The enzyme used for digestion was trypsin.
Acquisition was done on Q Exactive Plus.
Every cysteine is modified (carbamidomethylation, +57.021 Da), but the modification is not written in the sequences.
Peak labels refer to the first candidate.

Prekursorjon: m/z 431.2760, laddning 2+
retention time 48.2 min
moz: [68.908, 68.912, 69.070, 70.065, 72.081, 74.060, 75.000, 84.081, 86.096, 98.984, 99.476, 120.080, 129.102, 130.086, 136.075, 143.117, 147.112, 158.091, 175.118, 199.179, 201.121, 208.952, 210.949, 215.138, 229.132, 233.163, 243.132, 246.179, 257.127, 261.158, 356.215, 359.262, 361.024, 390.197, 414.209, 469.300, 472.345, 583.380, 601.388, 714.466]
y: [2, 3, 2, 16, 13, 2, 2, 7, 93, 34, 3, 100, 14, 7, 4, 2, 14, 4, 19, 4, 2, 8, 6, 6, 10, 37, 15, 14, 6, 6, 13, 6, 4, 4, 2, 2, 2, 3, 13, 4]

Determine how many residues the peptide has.
Number of residues: 7.

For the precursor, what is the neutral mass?
From (m/z − 1.00728) × 2 we get 860.537 Da.

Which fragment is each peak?
147.112 is y1 +K | 246.179 is y2 +V | 359.262 is y3 +I | 472.345 is y4 +I | 601.388 is y5 +E | 714.466 is y6 +I | 261.158 is b2 +FI | 390.197 is b3 +E | 129.102 is y1-H2O | 130.086 is y1-NH3 | 583.380 is y5-H2O | 233.163 is a2 | 215.138 is internal-IE-CO | 243.132 is internal-IE | 356.215 is internal-IEI | 469.300 is internal-IEII | 72.081 is V immonium | 84.081 is K-NH3 immonium | 86.096 is L/I immonium | 120.080 is F immonium

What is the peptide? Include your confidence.
FIEIIVK 99%

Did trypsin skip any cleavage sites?
There are none.

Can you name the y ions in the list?
y1, y2, y3, y4, y5 and y6.

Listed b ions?
b2 and b3.

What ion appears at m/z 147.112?
The ion y1 accounts for m/z 147.112: the last residue (K), charge 1+.